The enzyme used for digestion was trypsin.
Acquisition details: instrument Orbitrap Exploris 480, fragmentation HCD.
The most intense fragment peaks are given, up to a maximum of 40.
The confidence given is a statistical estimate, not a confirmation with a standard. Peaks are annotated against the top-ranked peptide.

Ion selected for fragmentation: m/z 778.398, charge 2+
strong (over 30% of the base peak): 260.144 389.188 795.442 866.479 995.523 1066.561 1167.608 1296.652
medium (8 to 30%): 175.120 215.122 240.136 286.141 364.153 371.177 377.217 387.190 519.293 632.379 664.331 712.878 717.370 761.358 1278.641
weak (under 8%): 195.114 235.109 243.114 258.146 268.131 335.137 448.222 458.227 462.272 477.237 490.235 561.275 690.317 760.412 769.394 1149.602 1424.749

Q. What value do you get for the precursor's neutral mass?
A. Using (m/z − 1.00728) × 2, the mass is 1554.781 Da.

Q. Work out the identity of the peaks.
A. 175.120 y1; 462.272 y4; 519.293 y5; 632.379 y6; 795.442 y7; 866.479 y8; 995.523 y9; 1066.561 y10; 1167.608 y11; 1296.652 y12; 1424.749 y13; 712.878 y13 2+; 260.144 b2; 389.188 b3; 490.235 b4; 561.275 b5; 690.317 b6; 761.358 b7; 1149.602 y11-H2O; 1278.641 y12-H2O; 371.177 b3-H2O; 769.394 precursor-H2O 2+; 235.109 int. AY; 240.136 int. KE-H2O; 258.146 int. KE; 364.153 int. EAY; 477.237 int. EAYL

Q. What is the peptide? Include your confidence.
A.
* MKETAEAYLGSTVR: very high

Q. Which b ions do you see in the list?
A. b2, b3, b4, b5, b6 and b7.

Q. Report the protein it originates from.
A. Heat shock protein 70 (A0A8R1WLW2), residues 124 to 137 (shared; other genes: 5).

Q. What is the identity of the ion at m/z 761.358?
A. The ion b7 gives the peak at m/z 761.358; it corresponds to the first 7 residues (MKETAEA), charge 1+.

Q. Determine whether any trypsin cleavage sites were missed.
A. It contains 1, located after K2.